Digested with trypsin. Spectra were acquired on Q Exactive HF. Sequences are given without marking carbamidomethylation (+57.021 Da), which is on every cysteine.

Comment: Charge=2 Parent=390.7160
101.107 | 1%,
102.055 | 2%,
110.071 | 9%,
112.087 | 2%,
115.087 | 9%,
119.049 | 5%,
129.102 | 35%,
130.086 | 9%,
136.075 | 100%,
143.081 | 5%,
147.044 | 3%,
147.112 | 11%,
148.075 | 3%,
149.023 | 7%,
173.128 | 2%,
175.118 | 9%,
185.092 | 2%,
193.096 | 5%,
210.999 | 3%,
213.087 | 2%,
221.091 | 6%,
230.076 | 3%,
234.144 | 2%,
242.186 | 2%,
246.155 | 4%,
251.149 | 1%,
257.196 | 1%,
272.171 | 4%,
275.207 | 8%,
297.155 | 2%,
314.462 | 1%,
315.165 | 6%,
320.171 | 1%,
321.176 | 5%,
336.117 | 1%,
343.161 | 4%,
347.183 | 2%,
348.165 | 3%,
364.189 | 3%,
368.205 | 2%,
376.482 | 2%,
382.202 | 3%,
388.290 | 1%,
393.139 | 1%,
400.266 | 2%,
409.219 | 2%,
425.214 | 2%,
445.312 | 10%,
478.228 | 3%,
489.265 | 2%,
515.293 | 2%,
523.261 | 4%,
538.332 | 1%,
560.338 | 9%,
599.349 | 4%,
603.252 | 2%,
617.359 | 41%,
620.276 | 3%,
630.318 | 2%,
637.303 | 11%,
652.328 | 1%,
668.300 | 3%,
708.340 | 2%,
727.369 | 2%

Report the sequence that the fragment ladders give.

Precursor neutral mass is 779.417 Da (m/z 390.7160, charge state 2+).

Series: y; read from: C-terminus; start: water plus a proton (19.018):
y1 147.112: +128.094 = K
y2 275.207: +128.095 = K
y3 388.290: +113.083 = L/I
y4 445.312: +57.022 = G
y5 560.338: +115.026 = D
y6 617.359: +57.021 = G
MH+ - last y ion: 163.07 = Y

The b series is read from the N-terminus and starts from a proton (1.007):
b2 221.091: +220.084 = tentatively G + Y, order unknown
b3 336.117: +115.026 = D
b4 393.139: +57.022 = G
What is left from the last b ion to MH+ less water: 369.28 = a gap (residues unknown)

YGDGLKK is the matched peptide, and its calculated mass is 779.418 Da. The mass differences alone cannot distinguish L from I.

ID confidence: very strong
Annotated peaks: 101.107 (K immonium); 129.102 (y1-H2O); 130.086 (y1-NH3); 136.075 (Y immonium); 147.112 (y1); 193.096 (a2); 221.091 (b2); 230.076 (internal GDG); 242.186 (internal LK); 257.196 (y2-H2O); 275.207 (y2); 336.117 (b3); 343.161 (internal GDGL); 382.202 (p-NH3++); 388.290 (y3); 393.139 (b4); 445.312 (y4); 560.338 (y5); 599.349 (y6-H2O); 617.359 (y6)